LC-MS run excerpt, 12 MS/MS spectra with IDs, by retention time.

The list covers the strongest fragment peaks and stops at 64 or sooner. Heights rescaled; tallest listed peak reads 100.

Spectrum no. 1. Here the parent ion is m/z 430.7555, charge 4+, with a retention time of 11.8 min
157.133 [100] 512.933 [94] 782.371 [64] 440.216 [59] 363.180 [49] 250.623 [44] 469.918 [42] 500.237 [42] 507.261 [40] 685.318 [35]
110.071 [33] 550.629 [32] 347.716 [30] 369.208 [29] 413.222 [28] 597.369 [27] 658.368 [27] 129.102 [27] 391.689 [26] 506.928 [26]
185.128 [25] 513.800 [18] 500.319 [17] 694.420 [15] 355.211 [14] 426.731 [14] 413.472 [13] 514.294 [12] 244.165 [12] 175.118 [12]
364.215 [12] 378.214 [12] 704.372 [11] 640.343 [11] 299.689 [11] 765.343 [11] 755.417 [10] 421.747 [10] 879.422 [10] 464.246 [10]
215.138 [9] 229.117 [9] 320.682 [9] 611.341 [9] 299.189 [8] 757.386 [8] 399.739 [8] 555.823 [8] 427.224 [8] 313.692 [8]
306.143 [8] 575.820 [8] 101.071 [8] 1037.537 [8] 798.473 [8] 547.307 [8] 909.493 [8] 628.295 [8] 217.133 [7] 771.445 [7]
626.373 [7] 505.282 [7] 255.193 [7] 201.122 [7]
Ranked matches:
1. KKVVVEDLDPPAGKPK [high, 90%]
Protein match: Uncharacterized protein (Amuc_1485, B2UL34)
Organism: Akkermansia muciniphila
Peak identities:
y7²⁺	347.716
y6	597.369
b2²⁺	129.102
b9²⁺	513.800
y5	500.319
y7	694.420
y2	244.165
y6²⁺	299.189
b7²⁺	399.739
b7	798.473
b9-NH3²⁺	505.282
Another precursor seems to contribute: ALEKRPFPPGQHGMR/4 at m/z 430.98, with y1 175.118, b2 185.128, y3 363.180, y4 500.237, y5 628.295, y6 685.318, y7 782.371, y8 879.422

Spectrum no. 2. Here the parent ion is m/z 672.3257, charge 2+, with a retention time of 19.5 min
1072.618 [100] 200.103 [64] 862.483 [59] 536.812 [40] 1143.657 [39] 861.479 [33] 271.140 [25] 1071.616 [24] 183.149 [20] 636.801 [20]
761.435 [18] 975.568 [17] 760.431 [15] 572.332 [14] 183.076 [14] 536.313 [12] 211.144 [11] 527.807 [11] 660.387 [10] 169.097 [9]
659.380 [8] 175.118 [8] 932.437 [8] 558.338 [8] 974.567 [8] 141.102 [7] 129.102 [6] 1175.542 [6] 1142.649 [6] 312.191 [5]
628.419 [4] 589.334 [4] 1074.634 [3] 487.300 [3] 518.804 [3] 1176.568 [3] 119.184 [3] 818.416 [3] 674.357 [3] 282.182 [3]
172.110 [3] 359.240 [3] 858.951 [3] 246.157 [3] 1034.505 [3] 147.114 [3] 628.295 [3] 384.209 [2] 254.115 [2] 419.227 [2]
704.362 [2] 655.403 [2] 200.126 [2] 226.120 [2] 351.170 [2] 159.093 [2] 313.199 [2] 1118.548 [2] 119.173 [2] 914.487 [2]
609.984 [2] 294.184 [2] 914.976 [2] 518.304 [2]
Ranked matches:
1. APGWNNDGLNGTK [high, 90%]
Protein match: Ice-binding protein C-terminal domain-containing protein (Amuc_1209, B2URE9)
Organism: Akkermansia muciniphila
Peak identities:
y12²⁺	636.801
b2	169.097
y9	932.437
a2	141.102
y1-H2O	129.102
y11	1175.542
y6	589.334
y8	818.416
y1	147.114
y12-NH3²⁺	628.295
y4	419.227
y7	704.362
b3	226.120
immonium W	159.093
y10	1118.548
Another precursor seems to contribute: AQAPITTTAQLAR/2 at m/z 671.38, with y1 175.118, b2 200.103, y2 246.157, b3 271.140, y3 359.240, y4 487.300, y5 558.338, y7 760.431, y8 861.479, y9 974.567, y10 1071.616

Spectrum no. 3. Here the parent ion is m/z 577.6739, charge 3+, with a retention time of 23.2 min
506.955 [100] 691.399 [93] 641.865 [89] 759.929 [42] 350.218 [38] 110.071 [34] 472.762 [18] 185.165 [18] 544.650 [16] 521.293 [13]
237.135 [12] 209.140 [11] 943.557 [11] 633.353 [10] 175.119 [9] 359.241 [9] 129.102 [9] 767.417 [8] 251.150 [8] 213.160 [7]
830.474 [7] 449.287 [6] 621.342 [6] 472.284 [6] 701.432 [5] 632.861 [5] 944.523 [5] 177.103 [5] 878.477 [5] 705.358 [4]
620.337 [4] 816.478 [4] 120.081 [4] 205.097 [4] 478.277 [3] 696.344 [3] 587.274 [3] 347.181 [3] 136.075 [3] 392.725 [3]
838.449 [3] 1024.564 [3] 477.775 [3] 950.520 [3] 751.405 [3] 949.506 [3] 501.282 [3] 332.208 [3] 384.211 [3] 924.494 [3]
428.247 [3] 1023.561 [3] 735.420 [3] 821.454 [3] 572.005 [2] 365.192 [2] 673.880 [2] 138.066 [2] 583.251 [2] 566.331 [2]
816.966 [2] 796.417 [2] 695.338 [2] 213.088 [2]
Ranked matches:
1. VLHVQLSVAPGRDIAR [very high, 99%]
Protein match: HPr kinase/phosphorylase (hprK, B2UMM0)
Organism: Akkermansia muciniphila
Peak identities:
y14³⁺	506.955
y13²⁺	691.399
y12²⁺	641.865
y14²⁺	759.929
b3	350.218
immonium H	110.071
a2	185.165
y15³⁺	544.650
y10²⁺	521.293
int HV	237.135
int HV-CO	209.140
y12-NH3²⁺	633.353
y1	175.119
y3	359.241
y7-NH3	767.417
int LH	251.150
b2	213.160
b4	449.287
y12-H2O²⁺	632.861
y15²⁺	816.478
int LHVQ	478.277
y7²⁺	392.725
y8-NH3	838.449
y10-H2O 13C	1024.564
y9²⁺	477.775
b3-H2O	332.208
y7-NH3²⁺	384.211
y8²⁺	428.247
y10-H2O	1023.561
int HVQ	365.192

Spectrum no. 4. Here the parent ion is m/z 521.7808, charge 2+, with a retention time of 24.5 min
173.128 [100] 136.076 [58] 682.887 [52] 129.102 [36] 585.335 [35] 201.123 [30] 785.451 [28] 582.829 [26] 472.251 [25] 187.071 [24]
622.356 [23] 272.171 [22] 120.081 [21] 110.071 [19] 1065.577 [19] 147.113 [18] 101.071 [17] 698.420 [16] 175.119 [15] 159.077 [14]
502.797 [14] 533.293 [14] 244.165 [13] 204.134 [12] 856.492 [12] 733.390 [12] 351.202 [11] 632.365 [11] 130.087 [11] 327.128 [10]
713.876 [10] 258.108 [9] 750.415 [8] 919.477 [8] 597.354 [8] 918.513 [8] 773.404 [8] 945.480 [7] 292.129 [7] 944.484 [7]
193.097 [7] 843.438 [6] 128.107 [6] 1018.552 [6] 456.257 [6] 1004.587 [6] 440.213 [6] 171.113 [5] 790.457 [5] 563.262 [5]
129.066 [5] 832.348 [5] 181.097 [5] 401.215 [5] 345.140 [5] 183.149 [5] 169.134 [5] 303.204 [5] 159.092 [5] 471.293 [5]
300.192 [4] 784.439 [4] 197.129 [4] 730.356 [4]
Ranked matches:
1. DAASLLAEPR [very high, 99%]
Protein match: Oxidoreductase domain protein (Amuc_2166, B2UPU5)
Organism: Akkermansia muciniphila
Peak identities:
y5	585.335
y7	785.451
y4	472.251
b2	187.071
y2	272.171
y6	698.420
y1	175.119
a2	159.077
y8	856.492
b4-H2O	327.128
b3	258.108
b5-H2O	440.213
y3	401.215
b4	345.140
Another precursor seems to contribute: TVTVVFQRYPAGVK/3 at m/z 522.30, with y1 147.113, b2 201.123, y3 303.204, y5 471.293, y7 790.457, y8 918.513, y9 1065.577

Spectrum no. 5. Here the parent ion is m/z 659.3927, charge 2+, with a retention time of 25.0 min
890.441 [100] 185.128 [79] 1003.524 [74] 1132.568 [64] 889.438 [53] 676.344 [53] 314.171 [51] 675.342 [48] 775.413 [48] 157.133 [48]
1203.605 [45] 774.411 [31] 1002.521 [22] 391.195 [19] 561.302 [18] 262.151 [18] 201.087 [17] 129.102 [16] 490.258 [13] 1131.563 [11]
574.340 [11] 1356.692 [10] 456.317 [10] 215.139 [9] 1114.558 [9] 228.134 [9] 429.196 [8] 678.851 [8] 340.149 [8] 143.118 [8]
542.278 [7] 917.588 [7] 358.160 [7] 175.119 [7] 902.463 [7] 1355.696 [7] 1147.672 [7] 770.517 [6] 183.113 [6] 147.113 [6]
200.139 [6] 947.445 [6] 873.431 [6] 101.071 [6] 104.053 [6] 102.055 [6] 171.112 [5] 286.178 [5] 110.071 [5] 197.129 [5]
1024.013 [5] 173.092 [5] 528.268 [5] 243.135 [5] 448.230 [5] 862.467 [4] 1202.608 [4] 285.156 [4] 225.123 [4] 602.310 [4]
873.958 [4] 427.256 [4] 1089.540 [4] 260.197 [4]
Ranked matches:
1. AVTEFSKVPVLK [high, 90%]
Protein match: Gamma-glutamyl phosphate reductase (proA, B2UNZ6)
Organism: Akkermansia muciniphila
Peak identities:
y1-H2O	129.102
y10²⁺	574.340
y4	456.317
a2	143.118
y8	917.588
y10	1147.672
y7	770.517
y1	147.113
immonium E	102.055
b2	171.112
b8	862.467
y2	260.197

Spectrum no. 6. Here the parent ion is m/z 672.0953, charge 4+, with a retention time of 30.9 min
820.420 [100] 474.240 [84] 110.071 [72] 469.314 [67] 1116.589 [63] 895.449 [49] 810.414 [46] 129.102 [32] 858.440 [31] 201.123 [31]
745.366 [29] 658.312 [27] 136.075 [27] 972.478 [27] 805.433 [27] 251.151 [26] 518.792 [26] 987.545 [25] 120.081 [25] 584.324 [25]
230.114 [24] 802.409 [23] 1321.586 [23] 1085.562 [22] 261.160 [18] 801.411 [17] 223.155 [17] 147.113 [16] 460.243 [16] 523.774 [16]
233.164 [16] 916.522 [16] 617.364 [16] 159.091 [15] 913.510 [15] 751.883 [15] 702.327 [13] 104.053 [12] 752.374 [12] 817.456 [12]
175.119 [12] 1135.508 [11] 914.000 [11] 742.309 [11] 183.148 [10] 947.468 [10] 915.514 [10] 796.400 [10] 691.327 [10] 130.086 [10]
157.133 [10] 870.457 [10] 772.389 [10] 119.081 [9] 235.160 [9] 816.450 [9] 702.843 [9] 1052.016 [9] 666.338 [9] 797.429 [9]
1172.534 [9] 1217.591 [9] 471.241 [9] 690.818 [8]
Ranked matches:
1. HLGYLPEHVPLYDDQRVTEYLK [high, 90%]
Protein match: ABC transporter related (Amuc_0003, B2UL61)
Organism: Akkermansia muciniphila
Peak identities:
y13²⁺	820.420
b8²⁺	474.240
immonium H	110.071
b7	810.414
y1-H2O	129.102
immonium Y	136.075
b2	251.151
y8²⁺	518.792
b5	584.324
a2	223.155
y1	147.113
b9²⁺	523.774
b8	947.468
y1-NH3	130.086

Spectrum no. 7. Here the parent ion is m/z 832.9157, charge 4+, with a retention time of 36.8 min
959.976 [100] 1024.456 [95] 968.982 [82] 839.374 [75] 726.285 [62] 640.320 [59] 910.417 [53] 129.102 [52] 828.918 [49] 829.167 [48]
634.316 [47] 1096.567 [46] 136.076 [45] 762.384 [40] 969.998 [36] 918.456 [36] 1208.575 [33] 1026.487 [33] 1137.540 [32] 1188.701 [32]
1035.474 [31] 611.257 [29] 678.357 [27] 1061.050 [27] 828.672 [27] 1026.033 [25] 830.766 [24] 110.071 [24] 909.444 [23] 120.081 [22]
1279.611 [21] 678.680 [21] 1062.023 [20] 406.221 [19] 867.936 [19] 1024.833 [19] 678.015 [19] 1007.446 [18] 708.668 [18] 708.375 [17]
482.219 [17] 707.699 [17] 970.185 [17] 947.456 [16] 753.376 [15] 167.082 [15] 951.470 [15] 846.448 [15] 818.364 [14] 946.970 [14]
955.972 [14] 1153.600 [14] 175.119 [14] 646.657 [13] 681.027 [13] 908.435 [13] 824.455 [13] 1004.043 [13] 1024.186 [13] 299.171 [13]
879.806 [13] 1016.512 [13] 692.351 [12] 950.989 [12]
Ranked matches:
1. TGKHPMALRDEVTSPGGTTIAALNALDECGFR [high, 90%]
Protein match: Pyrroline-5-carboxylate reductase (proC, B2UP30)
Organism: Akkermansia muciniphila
Peak identities:
b19-H2O²⁺	959.976
y9	1024.456
b19²⁺	968.982
y7	839.374
y6	726.285
y8	910.417
precursor-NH3⁴⁺ 13C	828.918
precursor-NH3⁴⁺ 13C2	829.167
b6-H2O	634.316
b22²⁺	1096.567
b14²⁺	762.384
b18²⁺	918.456
y11	1208.575
y10	1137.540
y5	611.257
b21²⁺	1061.050
precursor-NH3⁴⁺	828.672
b25³⁺	830.766
immonium H	110.071
b18-H2O²⁺	909.444
immonium F	120.081
y12	1279.611
b4-H2O	406.221
b17²⁺	867.936
y4	482.219
b21³⁺	707.699
b14-H2O²⁺	753.376
y19²⁺	946.970
y1	175.119
int ALN	299.171
b20-H2O²⁺	1016.512

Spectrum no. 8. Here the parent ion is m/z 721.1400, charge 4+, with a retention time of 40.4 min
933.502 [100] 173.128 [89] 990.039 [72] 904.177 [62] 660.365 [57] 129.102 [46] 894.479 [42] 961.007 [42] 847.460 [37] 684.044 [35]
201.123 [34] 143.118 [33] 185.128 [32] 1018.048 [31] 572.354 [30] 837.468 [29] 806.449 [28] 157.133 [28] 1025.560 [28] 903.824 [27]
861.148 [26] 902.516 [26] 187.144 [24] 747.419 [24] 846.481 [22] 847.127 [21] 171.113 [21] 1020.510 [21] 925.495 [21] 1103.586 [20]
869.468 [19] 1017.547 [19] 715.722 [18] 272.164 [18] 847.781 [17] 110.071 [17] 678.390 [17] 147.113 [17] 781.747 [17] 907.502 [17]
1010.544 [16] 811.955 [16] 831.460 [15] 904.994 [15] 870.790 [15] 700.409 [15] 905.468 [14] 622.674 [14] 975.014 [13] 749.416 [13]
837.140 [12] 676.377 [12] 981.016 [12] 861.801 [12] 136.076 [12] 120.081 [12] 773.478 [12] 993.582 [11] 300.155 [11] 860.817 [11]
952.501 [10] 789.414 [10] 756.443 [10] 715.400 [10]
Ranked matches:
1. SLAAPVHWAVGMFDGVHLGHAGVIAAAVK [high, 90%]
Protein match: Riboflavin biosynthesis protein (Amuc_0748, B2UQ49)
Organism: Akkermansia muciniphila
Peak identities:
b9	933.502
a2	173.128
y1-H2O	129.102
y27³⁺	894.479
y25³⁺ 13C	847.460
b2	201.123
y25³⁺	847.127
y19²⁺	925.495
y22²⁺	1103.586
b3	272.164
immonium H	110.071
y1	147.113
y23³⁺	781.747
y21²⁺	1010.544
y17²⁺	831.460
y26³⁺	870.790
y15²⁺	700.409
y20²⁺	975.014
y16-NH3²⁺	749.416
b7	676.377
immonium F	120.081
y11	993.582
Another precursor seems to contribute: AIDTLKLEGDEATGAQIVYR/3 at m/z 721.71, with b2 185.128, b3 300.155, y5 678.390, y7 806.449, y8 907.502

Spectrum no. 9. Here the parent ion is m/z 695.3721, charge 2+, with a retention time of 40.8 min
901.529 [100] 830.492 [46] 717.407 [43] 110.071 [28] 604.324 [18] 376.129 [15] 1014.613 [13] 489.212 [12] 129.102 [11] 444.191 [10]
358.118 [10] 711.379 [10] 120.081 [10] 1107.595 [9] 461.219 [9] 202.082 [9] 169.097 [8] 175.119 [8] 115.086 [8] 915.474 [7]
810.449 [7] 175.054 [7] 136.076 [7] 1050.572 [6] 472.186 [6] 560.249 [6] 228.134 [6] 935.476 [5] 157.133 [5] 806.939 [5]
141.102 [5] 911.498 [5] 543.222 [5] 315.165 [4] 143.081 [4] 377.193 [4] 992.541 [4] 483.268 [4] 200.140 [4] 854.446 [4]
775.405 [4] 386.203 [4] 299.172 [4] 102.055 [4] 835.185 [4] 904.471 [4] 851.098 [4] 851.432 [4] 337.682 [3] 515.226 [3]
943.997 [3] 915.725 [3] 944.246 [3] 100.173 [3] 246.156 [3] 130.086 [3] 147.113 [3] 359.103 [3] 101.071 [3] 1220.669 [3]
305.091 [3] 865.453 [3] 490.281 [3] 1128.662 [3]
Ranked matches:
1. ACSNIAILNLMAR [very high, 99%]
Protein match: Diaminopimelate decarboxylase (lysA, B2UQ22)
Organism: Akkermansia muciniphila
Peak identities:
y8	901.529
y7	830.492
y6	717.407
y5	604.324
b4	376.129
y9	1014.613
b5	489.212
b4-H2O	358.118
a5	461.219
int SN	202.082
y1	175.119
b2	175.054
b5-NH3	472.186
b6	560.249
int NI	228.134
b6-NH3	543.222
int SNI	315.165
y3	377.193
int NI-CO	200.140
int SNIA	386.203
int NIA	299.172
y2	246.156
b4-NH3	359.103
int CSN	305.091
y4	490.281
y10	1128.662

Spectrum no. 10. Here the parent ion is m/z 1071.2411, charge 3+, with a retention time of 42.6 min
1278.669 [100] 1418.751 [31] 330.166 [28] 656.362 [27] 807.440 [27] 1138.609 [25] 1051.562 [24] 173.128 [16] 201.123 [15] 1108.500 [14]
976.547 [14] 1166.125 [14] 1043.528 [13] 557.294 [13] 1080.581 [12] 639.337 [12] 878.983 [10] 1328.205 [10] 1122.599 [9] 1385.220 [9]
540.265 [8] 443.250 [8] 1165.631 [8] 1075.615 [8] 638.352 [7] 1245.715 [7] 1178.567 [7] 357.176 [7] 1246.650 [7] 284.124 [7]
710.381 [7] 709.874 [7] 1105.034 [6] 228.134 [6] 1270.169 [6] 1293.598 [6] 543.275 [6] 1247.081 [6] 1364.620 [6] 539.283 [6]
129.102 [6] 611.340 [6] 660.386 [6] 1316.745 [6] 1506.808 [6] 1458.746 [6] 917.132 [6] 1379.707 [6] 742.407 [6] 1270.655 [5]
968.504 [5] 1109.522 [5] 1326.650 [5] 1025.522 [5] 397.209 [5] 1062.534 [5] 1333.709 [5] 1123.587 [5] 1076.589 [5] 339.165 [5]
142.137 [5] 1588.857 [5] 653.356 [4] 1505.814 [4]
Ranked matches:
1. SLELNVPEGIGLSGEKGIPAQAPFPGPYFVK [high, 90%]
Protein match: ATP-grasp domain-containing protein (Amuc_0730, B2UQ32)
Organism: Akkermansia muciniphila
Peak identities:
y25²⁺	1278.669
y13	1418.751
b3	330.166
b6	656.362
y7	807.440
y9	1051.562
a2	173.128
b2	201.123
y23²⁺ 13C	1166.125
b5	557.294
y21²⁺	1080.581
b6-NH3	639.337
y26²⁺	1328.205
y10	1122.599
y27²⁺	1385.220
b5-NH3	540.265
b4	443.250
y23²⁺	1165.631
b6-H2O	638.352
int ELN	357.176
int PEG	284.124
y6	710.381
y13²⁺	709.874
int LN	228.134
y25-NH3²⁺	1270.169
b5-H2O	539.283
y1-H2O	129.102
int PEGI	397.209
int ELN-H2O	339.165
y15	1588.857

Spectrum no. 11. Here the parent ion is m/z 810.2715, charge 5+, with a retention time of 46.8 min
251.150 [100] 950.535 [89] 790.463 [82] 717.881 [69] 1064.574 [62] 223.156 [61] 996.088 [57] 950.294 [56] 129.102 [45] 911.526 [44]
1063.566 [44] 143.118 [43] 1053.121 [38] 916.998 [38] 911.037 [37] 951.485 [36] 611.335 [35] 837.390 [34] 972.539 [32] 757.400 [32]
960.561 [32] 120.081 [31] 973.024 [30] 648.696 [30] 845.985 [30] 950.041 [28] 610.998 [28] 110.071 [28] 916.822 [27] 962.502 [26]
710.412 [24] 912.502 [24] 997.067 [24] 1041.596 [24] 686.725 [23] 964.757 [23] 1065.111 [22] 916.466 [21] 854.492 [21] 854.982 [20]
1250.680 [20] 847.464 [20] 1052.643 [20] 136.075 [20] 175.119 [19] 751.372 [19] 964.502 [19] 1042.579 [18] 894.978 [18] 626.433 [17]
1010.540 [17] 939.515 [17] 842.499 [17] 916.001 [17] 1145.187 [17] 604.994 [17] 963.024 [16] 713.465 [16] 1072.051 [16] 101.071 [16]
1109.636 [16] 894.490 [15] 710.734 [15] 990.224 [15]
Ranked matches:
1. HLPLATALKLHEGNYTALLAVLQPLKEAAQESPLLKR [high, 90%]
Protein match: Non-specific serine/threonine protein kinase (Amuc_0921, B2UQL8)
Organism: Akkermansia muciniphila
Peak identities:
b2	251.150
y14²⁺	790.463
a2	223.156
y18²⁺	996.088
y16²⁺	911.037
b17³⁺ 13C	611.335
b18²⁺	972.539
y17²⁺	960.561
b18³⁺	648.696
y15-NH3²⁺	845.985
b17³⁺	610.998
immonium H	110.071
y9	1041.596
y15²⁺	854.492
y19²⁺	1052.643
immonium Y	136.075
y1	175.119
y5	626.433
y7	842.499
b17²⁺	916.001
y6	713.465
immonium Q	101.071

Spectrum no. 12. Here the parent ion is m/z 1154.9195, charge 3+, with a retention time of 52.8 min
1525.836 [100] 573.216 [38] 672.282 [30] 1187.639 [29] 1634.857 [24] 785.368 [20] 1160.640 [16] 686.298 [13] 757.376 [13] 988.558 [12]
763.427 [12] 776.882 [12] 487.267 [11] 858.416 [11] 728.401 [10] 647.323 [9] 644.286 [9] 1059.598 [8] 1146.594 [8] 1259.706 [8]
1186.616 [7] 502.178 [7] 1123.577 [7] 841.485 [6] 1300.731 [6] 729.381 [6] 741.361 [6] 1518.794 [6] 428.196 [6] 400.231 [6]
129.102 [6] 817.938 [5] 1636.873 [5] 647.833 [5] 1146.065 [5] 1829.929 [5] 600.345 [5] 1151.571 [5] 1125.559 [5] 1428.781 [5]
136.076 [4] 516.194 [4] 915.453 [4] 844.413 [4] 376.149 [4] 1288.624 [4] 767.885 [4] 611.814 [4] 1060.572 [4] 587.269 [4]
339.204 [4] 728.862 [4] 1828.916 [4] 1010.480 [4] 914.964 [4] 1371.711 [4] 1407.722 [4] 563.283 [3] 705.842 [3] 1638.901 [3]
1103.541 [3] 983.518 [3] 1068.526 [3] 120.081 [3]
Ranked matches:
1. MGAPAPGEATRGSNLAAYLPDYVTAFIQISPAGR [high, 90%]
Protein match: histidine kinase (Amuc_1727, B2UMI9)
Organism: Akkermansia muciniphila
Peak identities:
y15	1634.857
y11	1160.640
y9	988.558
b17²⁺	776.882
y5	487.267
b18²⁺	858.416
y7	728.401
y10	1059.598
y12	1259.706
y8	841.485
b16²⁺	741.361
b5	428.196
y4	400.231
y15²⁺	817.938
b19 13C	1829.929
y6	600.345
immonium Y	136.076
int PDY	376.149
b17-H2O²⁺	767.885
b19	1828.916
b19²⁺	914.964
b15²⁺	705.842
immonium F	120.081

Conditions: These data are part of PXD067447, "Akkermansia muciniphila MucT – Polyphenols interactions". In terms of species, the sample is from Akkermansia muciniphila ATCC BAA-835. Conditions of this sample: strain: MucT (ATCC BAA-835); material: cells; medium: basal medium; treatment: vehicle control; time: 12 h. The protein sample was treated with trypsin for digestion. Instrument: Orbitrap Exploris 480, HCD.